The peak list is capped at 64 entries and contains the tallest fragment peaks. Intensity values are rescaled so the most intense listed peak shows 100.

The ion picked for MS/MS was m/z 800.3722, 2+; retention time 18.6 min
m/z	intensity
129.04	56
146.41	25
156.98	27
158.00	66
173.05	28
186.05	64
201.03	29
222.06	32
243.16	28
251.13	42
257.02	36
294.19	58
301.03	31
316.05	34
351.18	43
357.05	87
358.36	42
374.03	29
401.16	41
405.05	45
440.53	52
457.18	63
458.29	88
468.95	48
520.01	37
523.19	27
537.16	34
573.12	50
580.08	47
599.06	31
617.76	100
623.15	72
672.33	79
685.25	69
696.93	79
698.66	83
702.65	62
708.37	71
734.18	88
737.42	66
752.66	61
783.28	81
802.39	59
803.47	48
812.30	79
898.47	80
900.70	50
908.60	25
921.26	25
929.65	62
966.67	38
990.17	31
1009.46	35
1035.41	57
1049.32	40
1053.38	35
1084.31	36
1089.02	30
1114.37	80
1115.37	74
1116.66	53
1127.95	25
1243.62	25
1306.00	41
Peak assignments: 294.19 y2; 351.18 y3; 898.47 y9; 1114.37 y11; 1243.62 y12; 186.05 b2; 243.16 b3; 357.05 b4; 573.12 b6; 129.04 y1-H2O; 685.25 b7-NH3; 158.00 a2
ID: NAGNESESGGAFKGFK, probability 0.99
Modified residues: none; Molecular formula: C68H102N20O25; Mass error: -1.7 ppm; Intensity explained: 22%; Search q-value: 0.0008; Measured neutral mass: 1598.730 Da; Order not fixed by the main ion series: N1-A2, S8-K13, F15-K16

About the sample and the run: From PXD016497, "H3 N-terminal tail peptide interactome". Sampled organism(s): Xenopus laevis. Sample conditions: material: egg extract; extract: biotinylated H3.3 N-terminal tail peptide pull-down, streptavidin beads. The peptides come from proteins digested with trypsin. Which instrument and fragmentation? Orbitrap Fusion and HCD. Expect fragment mass errors of up to 0.5 m/z.